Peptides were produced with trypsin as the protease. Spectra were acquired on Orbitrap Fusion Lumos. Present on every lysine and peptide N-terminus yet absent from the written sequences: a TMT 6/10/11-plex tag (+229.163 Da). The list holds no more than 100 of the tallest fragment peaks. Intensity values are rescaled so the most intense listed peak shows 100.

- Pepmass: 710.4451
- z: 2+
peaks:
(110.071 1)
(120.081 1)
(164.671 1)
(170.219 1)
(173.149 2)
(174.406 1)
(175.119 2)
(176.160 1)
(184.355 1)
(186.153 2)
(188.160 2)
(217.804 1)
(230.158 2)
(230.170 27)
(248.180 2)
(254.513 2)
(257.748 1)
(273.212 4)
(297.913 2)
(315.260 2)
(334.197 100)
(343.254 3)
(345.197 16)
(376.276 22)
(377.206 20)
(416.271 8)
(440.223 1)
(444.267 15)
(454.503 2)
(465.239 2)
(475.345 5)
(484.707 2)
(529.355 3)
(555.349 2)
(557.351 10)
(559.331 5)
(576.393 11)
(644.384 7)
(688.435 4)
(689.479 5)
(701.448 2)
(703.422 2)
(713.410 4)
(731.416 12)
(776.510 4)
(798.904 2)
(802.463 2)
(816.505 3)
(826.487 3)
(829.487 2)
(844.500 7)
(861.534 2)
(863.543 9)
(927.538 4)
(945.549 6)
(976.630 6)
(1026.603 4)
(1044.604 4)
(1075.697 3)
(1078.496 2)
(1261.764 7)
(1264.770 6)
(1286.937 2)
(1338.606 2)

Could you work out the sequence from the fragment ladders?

The precursor's neutral mass is 1418.876 Da, given m/z 710.4451 and charge 2+.

y ladder, read from the C-terminal end, beginning with water plus a proton (19.018):
y1 376.276: +357.258 = K(+229.16)
y2 475.345: +99.069 = V
y3 576.393: +101.048 = T
y4 689.479: +113.086 = L/I
y5 776.510: +87.031 = S
y6 863.543: +87.033 = S
y7 976.630: +113.087 = L/I
y8 1075.697: +99.067 = V
From the last y ion to the whole peptide (MH+): 344.19 = D with the terminal +229.16

The b ladder begins at 1.007 (a proton) and is read from the N-terminus:
b1 345.197: +344.190 = D with the terminal +229.16
b2 444.267: +99.070 = V
b3 557.351: +113.084 = L/I
b4 644.384: +87.033 = S
b5 731.416: +87.032 = S
b6 844.500: +113.084 = L/I
b7 945.549: +101.049 = T
Whole peptide (MH+, less water) minus the last b ion: 456.32 = a gap that could be K(+229.16) + V

The peptide matched here is DVLSSITVK; its mass is calculated as 1418.875 Da. The ladders do not distinguish L from I.

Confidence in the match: very high
Assigned peaks:
cleaved tag 230.170
b(1) 345.197
y(1) 376.276
a(2) 416.271
b(2) 444.267
y(2) 475.345
a(3) 529.355
b(3) 557.351
y(3) 576.393
b(4) 644.384
y(4) 689.479
precursor-H2O^2+ 701.448
a(5) 703.422
b(5)-H2O 713.410
b(5) 731.416
y(5) 776.510
a(6) 816.505
b(6)-H2O 826.487
b(6) 844.500
y(6) 863.543
b(7)-H2O 927.538
b(7) 945.549
y(7) 976.630
b(8)-H2O 1026.603
y(8) 1075.697